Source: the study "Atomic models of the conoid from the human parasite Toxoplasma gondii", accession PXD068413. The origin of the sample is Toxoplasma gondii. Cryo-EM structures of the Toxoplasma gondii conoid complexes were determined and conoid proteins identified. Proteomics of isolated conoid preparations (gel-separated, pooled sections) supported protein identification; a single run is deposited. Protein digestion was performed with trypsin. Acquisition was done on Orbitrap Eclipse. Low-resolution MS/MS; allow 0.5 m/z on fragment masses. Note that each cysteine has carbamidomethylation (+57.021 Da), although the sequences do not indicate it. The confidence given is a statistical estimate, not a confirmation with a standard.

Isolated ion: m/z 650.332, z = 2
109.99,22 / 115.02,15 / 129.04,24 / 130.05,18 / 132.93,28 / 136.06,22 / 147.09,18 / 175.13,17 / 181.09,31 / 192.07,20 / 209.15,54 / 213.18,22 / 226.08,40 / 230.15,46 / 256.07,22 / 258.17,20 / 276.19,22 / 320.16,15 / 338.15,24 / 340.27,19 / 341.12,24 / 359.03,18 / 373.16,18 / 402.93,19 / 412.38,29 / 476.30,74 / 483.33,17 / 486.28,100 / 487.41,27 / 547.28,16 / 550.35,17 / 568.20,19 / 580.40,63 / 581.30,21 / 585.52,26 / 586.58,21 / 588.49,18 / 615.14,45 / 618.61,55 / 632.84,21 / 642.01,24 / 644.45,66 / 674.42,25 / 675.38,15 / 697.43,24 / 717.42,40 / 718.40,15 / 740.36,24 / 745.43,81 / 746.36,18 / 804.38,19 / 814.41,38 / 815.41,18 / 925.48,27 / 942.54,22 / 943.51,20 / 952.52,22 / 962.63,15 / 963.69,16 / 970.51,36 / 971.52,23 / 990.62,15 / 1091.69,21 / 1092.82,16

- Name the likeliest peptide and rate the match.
  AHEETFVPLEK
Chance of being right: 99%
Also possible: none

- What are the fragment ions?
  imm H = 109.99, y(1)-H2O+ = 129.04, y(1)+ = 147.09, a(2)+ = 181.09, b(2)+ = 209.15, y(2)-H2O+ = 258.17, y(2)+ = 276.19, b(3)-H2O+ = 320.16, b(3)+ = 338.15, y(4)+ = 486.28, y(4)+ isotope = 487.41, b(5)-H2O+ = 550.35, b(5)+ = 568.20, y(5)+ = 585.52, y(10)++ = 615.14, b(7)+ = 814.41, b(7)+ isotope = 815.41, y(8)+ = 962.63, y(9)+ = 1091.69, y(9)+ isotope = 1092.82

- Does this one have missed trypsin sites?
  It has none.

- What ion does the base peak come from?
  m/z 486.28 is due to y(4)+, that is, the last 4 residues (PLEK), charge 1+.